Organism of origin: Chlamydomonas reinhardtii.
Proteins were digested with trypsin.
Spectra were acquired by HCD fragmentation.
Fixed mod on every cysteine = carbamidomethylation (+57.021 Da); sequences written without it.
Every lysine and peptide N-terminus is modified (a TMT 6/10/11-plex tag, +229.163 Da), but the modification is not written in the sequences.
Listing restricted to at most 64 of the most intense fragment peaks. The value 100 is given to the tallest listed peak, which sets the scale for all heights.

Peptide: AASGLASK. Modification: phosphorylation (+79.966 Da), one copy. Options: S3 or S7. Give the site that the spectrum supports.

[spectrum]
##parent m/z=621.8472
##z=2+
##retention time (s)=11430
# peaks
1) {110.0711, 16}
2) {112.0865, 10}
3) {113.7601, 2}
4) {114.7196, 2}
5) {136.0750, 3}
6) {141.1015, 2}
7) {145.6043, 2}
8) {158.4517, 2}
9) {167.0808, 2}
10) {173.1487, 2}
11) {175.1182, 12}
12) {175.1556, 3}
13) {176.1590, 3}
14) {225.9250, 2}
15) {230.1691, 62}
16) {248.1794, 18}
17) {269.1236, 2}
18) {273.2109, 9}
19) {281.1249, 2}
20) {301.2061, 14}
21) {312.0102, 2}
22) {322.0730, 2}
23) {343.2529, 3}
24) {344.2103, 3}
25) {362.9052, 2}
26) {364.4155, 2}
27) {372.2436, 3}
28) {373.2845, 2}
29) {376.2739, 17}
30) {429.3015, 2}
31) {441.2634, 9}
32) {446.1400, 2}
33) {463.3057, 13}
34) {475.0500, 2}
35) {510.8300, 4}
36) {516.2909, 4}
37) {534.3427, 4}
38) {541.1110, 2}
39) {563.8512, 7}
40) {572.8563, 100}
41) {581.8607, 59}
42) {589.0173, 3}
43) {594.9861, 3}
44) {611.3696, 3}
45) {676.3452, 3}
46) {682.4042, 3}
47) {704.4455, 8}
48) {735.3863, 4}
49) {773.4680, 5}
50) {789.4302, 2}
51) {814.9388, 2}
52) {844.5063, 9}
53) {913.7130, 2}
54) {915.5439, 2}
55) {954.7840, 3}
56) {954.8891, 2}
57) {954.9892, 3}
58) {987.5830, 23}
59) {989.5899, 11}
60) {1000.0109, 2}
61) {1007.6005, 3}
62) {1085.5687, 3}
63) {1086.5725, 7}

Placement on S3 fits y2 at 463.3057, y3 at 534.3427 and y5 at 704.4455; placement on S7 does not. Assigned site S3: AAS[Phospho]GLASK.

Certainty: 0.99
Peak identities: 230.1691 is whole tag | 273.2109 is a1 | 301.2061 is b1 | 344.2103 is y5-NH3^2 | 372.2436 is b2 | 376.2739 is y1 | 441.2634 is b3-H3PO4 | 463.3057 is y2 | 534.3427 is y3 | 572.8563 is precursor-H3PO4^2 | 611.3696 is b5-H3PO4 | 682.4042 is b6-H3PO4 | 704.4455 is y5 | 773.4680 is y6-H3PO4 | 844.5063 is y7-H3PO4